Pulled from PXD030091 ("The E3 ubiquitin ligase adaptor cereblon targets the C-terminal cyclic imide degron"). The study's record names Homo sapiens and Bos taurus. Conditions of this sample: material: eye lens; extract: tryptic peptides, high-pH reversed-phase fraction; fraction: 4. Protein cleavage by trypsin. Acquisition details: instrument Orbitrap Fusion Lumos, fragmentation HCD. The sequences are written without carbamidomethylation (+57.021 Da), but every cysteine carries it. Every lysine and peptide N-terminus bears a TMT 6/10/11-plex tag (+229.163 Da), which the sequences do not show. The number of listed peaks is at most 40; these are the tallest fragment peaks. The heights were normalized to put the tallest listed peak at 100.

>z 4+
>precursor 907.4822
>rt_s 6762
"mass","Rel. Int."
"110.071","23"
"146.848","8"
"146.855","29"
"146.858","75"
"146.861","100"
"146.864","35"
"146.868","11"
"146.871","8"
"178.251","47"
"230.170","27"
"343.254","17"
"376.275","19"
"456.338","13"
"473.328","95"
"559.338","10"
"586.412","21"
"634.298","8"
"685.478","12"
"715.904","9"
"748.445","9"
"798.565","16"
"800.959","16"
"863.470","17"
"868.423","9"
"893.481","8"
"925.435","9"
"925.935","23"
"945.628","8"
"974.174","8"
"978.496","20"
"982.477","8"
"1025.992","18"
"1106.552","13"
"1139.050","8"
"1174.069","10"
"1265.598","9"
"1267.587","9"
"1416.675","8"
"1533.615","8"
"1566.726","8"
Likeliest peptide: IIYEDDQCLAFHDISPQAPTHFLVIPK isolated at M+1, uncertain; or IIYEDDQ[Deamidated]CLAFHDISPQAPTHFLVIPK, outside chance
Either deamidation, or the instrument picked a heavier isotope.
Identified fragments, assuming the first:
mz,ion
473.33,y2
230.17,intact tag
110.07,imm H
925.94,b13^2+ M+1
586.41,y3
978.50,b6
376.28,y1
863.47,b5
343.25,b1
798.57,y5
1106.55,b7
456.34,b2
685.48,y4
925.44,b13^2+
748.45,b4
945.63,y6